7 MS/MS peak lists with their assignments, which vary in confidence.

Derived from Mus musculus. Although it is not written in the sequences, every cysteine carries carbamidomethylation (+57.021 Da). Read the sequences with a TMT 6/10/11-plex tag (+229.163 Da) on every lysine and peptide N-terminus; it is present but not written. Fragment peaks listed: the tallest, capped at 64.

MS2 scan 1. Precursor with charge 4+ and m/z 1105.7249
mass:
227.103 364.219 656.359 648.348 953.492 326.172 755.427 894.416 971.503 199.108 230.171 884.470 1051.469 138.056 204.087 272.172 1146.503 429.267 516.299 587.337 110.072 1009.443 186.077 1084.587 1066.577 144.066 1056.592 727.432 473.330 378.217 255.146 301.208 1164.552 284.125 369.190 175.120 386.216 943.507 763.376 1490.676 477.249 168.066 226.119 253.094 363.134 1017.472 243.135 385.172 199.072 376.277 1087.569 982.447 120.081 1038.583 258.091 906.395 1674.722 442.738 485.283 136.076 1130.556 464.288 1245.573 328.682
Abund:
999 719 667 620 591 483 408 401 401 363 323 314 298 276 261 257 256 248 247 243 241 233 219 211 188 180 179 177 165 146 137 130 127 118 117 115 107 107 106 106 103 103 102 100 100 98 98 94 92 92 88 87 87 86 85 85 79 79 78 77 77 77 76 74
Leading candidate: no peptide assigned

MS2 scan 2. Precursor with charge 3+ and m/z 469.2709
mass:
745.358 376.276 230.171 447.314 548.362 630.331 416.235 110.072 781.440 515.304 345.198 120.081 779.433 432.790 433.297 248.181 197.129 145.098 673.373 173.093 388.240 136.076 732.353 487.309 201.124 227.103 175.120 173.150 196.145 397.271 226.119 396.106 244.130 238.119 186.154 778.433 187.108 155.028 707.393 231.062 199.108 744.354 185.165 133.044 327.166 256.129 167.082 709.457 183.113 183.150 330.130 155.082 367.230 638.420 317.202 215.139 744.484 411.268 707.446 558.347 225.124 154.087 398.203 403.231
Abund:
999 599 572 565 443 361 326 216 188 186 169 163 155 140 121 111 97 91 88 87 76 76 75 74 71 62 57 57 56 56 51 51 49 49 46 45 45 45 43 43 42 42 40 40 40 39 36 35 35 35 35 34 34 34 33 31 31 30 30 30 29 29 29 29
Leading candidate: DAVN(deam)N(deam)ITAK, secure
Modified residues: deamidation on N4 and deamidation on N5
Molecular formula: C55[13C]8H106N12[15N]2O21
Error: +3.0 ppm
Peak assignments: 745.358 (b5), 376.276 (y1), 230.171 (intact tag), 447.314 (y2), 548.362 (y3), 630.331 (b4), 416.235 (b2), 515.304 (b3), 345.198 (b1), 197.129 (int. IT-H2O), 145.098 (int. TA-CO), 173.093 (int. TA), 388.240 (a2), 487.309 (a3), 231.062 (int. N(deam)N(deam)), 330.130 (int. VN(deam)N(deam)), 155.082 (int. TA-H2O), 317.202 (a1), 215.139 (int. IT)

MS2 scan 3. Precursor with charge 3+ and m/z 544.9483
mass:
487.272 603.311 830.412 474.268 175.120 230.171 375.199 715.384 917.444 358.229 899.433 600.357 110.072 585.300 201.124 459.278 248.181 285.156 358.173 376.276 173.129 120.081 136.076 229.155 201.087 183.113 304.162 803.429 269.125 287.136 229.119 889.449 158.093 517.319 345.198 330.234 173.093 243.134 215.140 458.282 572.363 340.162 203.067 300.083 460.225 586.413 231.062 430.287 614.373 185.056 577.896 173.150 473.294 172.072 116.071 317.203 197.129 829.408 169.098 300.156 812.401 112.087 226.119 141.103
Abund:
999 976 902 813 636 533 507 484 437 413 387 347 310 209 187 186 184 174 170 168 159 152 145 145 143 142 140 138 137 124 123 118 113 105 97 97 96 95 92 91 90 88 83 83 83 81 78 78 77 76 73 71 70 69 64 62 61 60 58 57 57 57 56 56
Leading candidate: QELN(deam)DSLQ(deam)VAER, secure
Modified residues: deamidation on N4 and deamidation on Q8
Molecular formula: C65[13C]4H114N17[15N]O27
Error: +1.6 ppm
Peak assignments: 487.272 (b2), 603.311 (y5), 830.412 (b5), 474.268 (y4), 175.120 (y1), 230.171 (intact tag), 375.199 (y3), 715.384 (b4), 917.444 (b6), 358.229 (b1), 899.433 (b6-H2O), 600.357 (b3), 585.300 (y5-H2O), 201.124 (int. SL), 459.278 (a2), 358.173 (y3-NH3), 173.129 (int. SL-CO), 201.087 (int. AE), 183.113 (int. SL-H2O), 304.162 (y2), 803.429 (y7), 287.136 (y2-NH3), 229.119 (int. LN(deam)), 889.449 (a6), 158.093 (y1-NH3), 330.234 (a1), 173.093 (int. AE-CO), 243.134 (int. EL), 215.140 (int. EL-CO), 572.363 (a3), 203.067 (int. DS), 231.062 (int. N(deam)D), 185.056 (int. DS-H2O), 300.156 (int. Q(deam)VA), 812.401 (b5-H2O), 112.087 (imm R-NH3)

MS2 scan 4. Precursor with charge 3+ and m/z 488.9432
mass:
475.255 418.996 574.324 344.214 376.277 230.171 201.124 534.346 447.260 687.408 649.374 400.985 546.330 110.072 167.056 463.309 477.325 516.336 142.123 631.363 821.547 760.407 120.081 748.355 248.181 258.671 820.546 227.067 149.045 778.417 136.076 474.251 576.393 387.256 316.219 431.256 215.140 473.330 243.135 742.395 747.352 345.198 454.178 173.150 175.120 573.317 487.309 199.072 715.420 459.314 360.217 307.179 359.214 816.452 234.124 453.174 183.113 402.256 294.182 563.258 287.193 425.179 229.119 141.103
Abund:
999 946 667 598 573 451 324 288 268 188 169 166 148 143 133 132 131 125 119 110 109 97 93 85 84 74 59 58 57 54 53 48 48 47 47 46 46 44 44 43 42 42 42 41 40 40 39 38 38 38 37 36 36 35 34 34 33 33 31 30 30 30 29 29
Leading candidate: NMVLQ(deam)N(deam)GTK, secure
Modified residues: deamidation on Q5 and deamidation on N6
Molecular formula: C57[13C]8H111N13[15N]2O20S
Error: +1.2 ppm
Peak assignments: 475.255 (b2), 574.324 (b3), 344.214 (b1), 376.277 (y1), 230.171 (intact tag), 534.346 (y3), 447.260 (a2), 687.408 (b4), 649.374 (y4), 546.330 (a3), 477.325 (y2), 516.336 (y3-H2O), 631.363 (y4-H2O), 760.407 (y5-H2O), 258.671 (y3-H2O^2+), 778.417 (y5), 316.219 (a1), 215.140 (int. LQ(deam)-CO), 243.135 (int. LQ(deam)), 459.314 (y2-H2O), 816.452 (b5)

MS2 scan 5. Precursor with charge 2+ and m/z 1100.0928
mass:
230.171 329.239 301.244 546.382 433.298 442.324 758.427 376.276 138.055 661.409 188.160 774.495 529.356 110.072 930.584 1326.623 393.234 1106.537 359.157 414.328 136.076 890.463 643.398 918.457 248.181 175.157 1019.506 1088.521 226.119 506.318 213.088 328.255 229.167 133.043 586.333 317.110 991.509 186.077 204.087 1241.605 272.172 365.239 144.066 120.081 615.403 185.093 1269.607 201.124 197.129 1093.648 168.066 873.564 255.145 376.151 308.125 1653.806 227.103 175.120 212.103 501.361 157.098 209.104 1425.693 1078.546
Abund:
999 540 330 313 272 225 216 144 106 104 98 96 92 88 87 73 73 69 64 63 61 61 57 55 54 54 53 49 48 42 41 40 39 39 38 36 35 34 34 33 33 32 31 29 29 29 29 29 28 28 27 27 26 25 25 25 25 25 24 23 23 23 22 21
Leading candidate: VISNN(deam)CTSYGVLDIGK, probable
Modified residues: deamidation on N5
Molecular formula: C90[13C]8H161N21[15N]2O31S
Error: +2.4 ppm
Peak assignments: 230.171 (intact tag), 329.239 (b1), 301.244 (a1), 546.382 (y3), 433.298 (y2), 442.324 (b2), 758.427 (b5), 376.276 (y1), 661.409 (y4), 774.495 (y5), 529.356 (b3), 930.584 (y7), 1326.623 (b10), 1106.537 (b8), 414.328 (a2), 136.076 (imm Y), 890.463 (a6), 643.398 (b4), 918.457 (b6), 1019.506 (b7), 1088.521 (b8-H2O), 133.043 (imm C(cam)), 317.110 (int. SNN(deam)), 991.509 (a7), 1241.605 (a9), 615.403 (a4), 1269.607 (b9), 201.124 (int. IS), 1093.648 (y8), 873.564 (y6), 308.125 (int. SYG), 1653.806 (b13), 501.361 (a3), 157.098 (int. GV), 1425.693 (b11), 1078.546 (a8)

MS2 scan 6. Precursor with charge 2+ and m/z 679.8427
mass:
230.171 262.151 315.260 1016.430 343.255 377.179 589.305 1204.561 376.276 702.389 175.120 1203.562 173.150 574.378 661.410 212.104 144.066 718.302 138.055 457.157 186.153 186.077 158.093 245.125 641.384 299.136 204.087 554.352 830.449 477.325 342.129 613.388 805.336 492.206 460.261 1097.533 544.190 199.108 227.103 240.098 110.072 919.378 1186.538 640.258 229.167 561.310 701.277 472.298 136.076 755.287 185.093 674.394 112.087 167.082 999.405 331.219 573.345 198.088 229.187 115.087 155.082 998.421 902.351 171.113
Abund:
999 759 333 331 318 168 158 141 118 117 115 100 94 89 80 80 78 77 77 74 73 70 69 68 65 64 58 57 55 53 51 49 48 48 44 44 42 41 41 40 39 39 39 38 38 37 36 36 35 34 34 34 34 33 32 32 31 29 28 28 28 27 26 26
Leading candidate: no peptide assigned

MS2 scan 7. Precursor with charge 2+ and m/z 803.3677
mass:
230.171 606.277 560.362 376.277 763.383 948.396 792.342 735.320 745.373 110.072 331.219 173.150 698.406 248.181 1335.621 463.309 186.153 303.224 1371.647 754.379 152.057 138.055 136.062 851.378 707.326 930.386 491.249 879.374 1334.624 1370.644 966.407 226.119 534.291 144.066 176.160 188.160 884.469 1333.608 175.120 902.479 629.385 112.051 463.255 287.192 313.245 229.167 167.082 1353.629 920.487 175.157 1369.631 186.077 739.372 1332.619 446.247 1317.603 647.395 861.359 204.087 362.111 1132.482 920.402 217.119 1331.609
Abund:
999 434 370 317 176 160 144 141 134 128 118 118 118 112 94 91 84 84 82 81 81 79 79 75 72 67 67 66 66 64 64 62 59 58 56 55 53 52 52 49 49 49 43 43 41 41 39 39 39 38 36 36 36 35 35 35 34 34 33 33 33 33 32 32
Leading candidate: TCDEGSS(ph)PSK, probable
Modified residues: phosphorylation on S7
Molecular formula: C56[13C]8H107N14[15N]2O27PS
Error: +3.1 ppm
Peak assignments: 230.171 (intact tag), 606.277 (b3), 560.362 (y3), 376.277 (y1), 948.396 (b7-H3PO4), 792.342 (b5), 735.320 (b4), 331.219 (b1), 463.309 (y2), 303.224 (a1), 754.379 (parent-H3PO4^2+), 851.378 (a6), 707.326 (a4), 491.249 (b2), 879.374 (b6), 902.479 (y7-H3PO4), 629.385 (y4-H3PO4), 463.255 (a2), 861.359 (b6-H2O), 1132.482 (b9-H3PO4)